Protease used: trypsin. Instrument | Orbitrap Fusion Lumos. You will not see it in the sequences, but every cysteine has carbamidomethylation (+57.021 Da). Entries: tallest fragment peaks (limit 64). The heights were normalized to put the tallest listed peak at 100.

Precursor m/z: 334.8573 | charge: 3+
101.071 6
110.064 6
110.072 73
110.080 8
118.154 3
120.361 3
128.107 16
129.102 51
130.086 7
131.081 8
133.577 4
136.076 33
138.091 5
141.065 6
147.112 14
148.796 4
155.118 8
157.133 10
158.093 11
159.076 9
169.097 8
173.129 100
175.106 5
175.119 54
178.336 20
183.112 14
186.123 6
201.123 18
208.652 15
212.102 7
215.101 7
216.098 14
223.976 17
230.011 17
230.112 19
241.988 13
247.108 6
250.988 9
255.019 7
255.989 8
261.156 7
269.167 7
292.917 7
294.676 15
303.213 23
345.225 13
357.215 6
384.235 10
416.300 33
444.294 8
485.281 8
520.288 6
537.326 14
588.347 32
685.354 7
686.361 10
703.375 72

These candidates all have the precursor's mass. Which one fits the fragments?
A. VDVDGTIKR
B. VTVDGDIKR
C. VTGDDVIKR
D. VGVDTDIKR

B, which is VTVDGDIKR. Looking at matched b and y ions, we get 5 for A, 8 for B, 5 for C and 4 for D.

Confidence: 99%
Peak assignments:
175.119 y1
303.213 y2
416.300 y3
208.652 y3++
588.347 y5
294.676 y5++
703.375 y6
201.123 b2
158.093 y1-NH3
183.112 b2-H2O
173.129 a2
215.101 int(VD)
357.215 int(DIK)